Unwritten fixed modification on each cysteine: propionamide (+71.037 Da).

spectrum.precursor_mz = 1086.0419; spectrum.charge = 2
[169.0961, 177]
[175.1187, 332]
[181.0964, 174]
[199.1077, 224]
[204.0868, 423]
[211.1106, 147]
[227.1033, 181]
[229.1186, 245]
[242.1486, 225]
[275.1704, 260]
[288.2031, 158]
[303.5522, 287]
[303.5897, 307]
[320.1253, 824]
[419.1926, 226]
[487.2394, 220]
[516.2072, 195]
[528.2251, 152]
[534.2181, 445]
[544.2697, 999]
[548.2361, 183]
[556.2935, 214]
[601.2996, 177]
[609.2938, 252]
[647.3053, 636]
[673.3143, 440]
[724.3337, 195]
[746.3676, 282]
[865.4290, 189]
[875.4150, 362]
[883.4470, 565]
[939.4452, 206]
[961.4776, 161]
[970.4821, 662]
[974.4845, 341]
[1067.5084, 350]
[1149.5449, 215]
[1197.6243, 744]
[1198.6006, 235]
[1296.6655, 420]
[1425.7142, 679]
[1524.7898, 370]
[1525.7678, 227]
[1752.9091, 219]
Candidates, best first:
1) DGFVDIVEVLNSPLEGPDQK, secure, 99%
Modifications: none
Explained intensity: 65%
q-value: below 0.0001
Taxon: Bos taurus
Observed mass: 2170.069 Da
Peak assignments:
[169.0961, 177] [?]
[175.1187, 332] [?]
[181.0964, 174] [?]
[199.1077, 224] [?]
[204.0868, 423] [?]
[211.1106, 147] [?]
[227.1033, 181] [?]
[229.1186, 245] [internal DI]
[242.1486, 225] [?]
[275.1704, 260] [y2]
[288.2031, 158] [?]
[303.5522, 287] [?]
[303.5897, 307] [?]
[320.1253, 824] [b3]
[419.1926, 226] [b4]
[487.2394, 220] [?]
[516.2072, 195] [b5-H2O]
[528.2251, 152] [?]
[534.2181, 445] [b5]
[544.2697, 999] [y5]
[548.2361, 183] [?]
[556.2935, 214] [?]
[601.2996, 177] [?]
[609.2938, 252] [?]
[647.3053, 636] [b6]
[673.3143, 440] [y6]
[724.3337, 195] [?]
[746.3676, 282] [b7]
[865.4290, 189] [y8-H2O]
[875.4150, 362] [b8]
[883.4470, 565] [y8]
[939.4452, 206] [?]
[961.4776, 161] [?]
[970.4821, 662] [y9]
[974.4845, 341] [b9]
[1067.5084, 350] [y10-NH3]
[1149.5449, 215] [?]
[1197.6243, 744] [y11]
[1198.6006, 235] [?]
[1296.6655, 420] [y12]
[1425.7142, 679] [y13]
[1524.7898, 370] [y14]
[1525.7678, 227] [?]
[1752.9091, 219] [y16]

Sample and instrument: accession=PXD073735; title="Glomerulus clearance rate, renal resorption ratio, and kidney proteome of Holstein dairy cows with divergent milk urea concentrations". The sample was taken from Bos taurus. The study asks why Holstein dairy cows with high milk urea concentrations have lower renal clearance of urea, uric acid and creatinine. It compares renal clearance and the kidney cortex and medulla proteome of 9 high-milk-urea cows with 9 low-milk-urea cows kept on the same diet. Conditions of this sample: strain: German Holstein; material: kidney cortex and medulla; medium: total mixed ration, 15% crude protein. Digestion enzyme: trypsin. Acquisition instrument: Q Exactive HF.